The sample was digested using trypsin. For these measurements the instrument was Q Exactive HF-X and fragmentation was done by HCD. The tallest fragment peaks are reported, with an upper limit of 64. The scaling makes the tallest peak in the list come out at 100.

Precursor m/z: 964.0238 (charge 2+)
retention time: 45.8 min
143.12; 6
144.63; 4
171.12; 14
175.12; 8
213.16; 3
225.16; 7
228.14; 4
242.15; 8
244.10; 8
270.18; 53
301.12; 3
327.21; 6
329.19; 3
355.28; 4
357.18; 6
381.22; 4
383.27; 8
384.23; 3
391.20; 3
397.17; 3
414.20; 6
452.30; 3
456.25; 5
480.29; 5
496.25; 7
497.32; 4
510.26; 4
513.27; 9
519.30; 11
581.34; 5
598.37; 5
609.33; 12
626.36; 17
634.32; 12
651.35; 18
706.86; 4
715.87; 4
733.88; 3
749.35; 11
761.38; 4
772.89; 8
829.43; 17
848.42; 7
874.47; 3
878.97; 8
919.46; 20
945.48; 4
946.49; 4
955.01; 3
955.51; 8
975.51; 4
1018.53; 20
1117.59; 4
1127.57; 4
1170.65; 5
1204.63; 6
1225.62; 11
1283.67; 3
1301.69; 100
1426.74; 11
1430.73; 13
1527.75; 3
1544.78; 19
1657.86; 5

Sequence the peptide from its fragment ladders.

The 2+ precursor ion, m/z 964.0238, has neutral mass 1926.033 Da.

y ladder, read from the C-terminal end, beginning with water plus a proton (19.018):
y1 175.12: +156.10 = R
y3 391.20: +216.08 = possibly C + L/I, or D + T, or E + S
y4 519.30: +128.10 = K
y5 634.32: +115.02 = D
y6 749.35: +115.03 = D
y7 848.42: +99.07 = V
y8 919.46: +71.04 = A
y9 1018.53: +99.07 = V
y10 1117.59: +99.06 = V
y11 1204.63: +87.04 = S
y12 1301.69: +97.06 = P
y13 1430.73: +129.04 = E
y14 1544.78: +114.05 = N
y15 1657.86: +113.08 = L/I
Spacing between the final y ion and MH+: 269.18 = possibly L/I + R

b ions read from the N-terminal end; the starting point is a proton (1.007):
b2 171.12: +170.11 = possibly A + V, or G + L/I
b3 270.18: +99.06 = V
b4 383.27: +113.09 = L/I
b5 497.32: +114.05 = N
b6 626.36: +129.04 = E

So far the sequence reads <170.11>VLNEPSVVAVDDK<216.08>R, with masses in place of the unread parts. L is written for L/I.

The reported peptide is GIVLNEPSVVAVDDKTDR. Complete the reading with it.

- GI: calculated 170.106, observed 170.11
- TD: calculated 216.075, observed 216.08
Its calculated mass is 1926.006 Da, and the precursor gives 1926.033.

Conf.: confident, 99%
Annotation: 143.12 -> a2, 171.12 -> b2, 175.12 -> y1, 213.16 -> IV internal, 228.14 -> LN internal, 244.10 -> NE internal, 270.18 -> b3, 327.21 -> VLN internal, 355.28 -> a4, 357.18 -> LNE internal, 383.27 -> b4, 391.20 -> y3, 456.25 -> VLNE internal, 480.29 -> b5-17, 497.32 -> b5, 519.30 -> y4, 598.37 -> a6, 609.33 -> b6-17, 626.36 -> b6, 634.32 -> y5, 651.35 -> y12(2+), 706.86 -> y13-18(2+), 715.87 -> y13(2+), 749.35 -> y6, 772.89 -> y14(2+), 829.43 -> y15(2+), 848.42 -> y7, 878.97 -> y16(2+), 919.46 -> y8, 955.01 -> precursor-18(2+), 955.51 -> precursor-17(2+), 1018.53 -> y9, 1117.59 -> y10, 1204.63 -> y11, 1283.67 -> y12-18, 1301.69 -> y12, 1430.73 -> y13, 1527.75 -> y14-17, 1544.78 -> y14, 1657.86 -> y15